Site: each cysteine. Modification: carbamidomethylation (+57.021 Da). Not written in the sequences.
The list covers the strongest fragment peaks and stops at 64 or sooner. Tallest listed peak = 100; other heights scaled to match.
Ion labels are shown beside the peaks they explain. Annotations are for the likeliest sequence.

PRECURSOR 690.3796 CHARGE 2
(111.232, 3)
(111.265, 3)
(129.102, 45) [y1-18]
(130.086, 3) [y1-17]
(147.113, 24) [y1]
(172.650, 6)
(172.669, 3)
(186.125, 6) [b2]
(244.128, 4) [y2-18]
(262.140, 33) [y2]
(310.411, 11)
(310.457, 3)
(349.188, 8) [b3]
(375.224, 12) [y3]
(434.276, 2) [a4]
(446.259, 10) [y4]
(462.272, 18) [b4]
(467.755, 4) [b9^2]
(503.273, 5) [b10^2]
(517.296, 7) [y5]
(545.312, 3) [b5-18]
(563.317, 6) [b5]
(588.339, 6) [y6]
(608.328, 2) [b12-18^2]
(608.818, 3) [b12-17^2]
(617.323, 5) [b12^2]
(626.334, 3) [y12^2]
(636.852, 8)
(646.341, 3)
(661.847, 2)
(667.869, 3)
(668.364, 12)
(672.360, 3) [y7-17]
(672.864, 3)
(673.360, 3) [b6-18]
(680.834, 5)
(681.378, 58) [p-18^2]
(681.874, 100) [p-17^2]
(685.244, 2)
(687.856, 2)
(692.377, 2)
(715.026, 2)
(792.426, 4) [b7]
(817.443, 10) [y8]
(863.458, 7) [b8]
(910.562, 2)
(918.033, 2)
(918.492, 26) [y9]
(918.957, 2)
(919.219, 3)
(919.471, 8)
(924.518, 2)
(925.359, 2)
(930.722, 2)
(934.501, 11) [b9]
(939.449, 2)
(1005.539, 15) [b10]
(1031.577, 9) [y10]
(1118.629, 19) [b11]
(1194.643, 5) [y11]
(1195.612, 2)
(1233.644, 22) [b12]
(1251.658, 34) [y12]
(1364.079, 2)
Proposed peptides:
- KGYLTQTAAALDK [high, 99%]
PTMs: none | Chemical formula: C61H102N16O20 | Precursor neutral mass: 1378.745 Da

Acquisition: The sample: run type: standard. Precursors were fragmented using HCD. Sample: chemically synthesised peptides.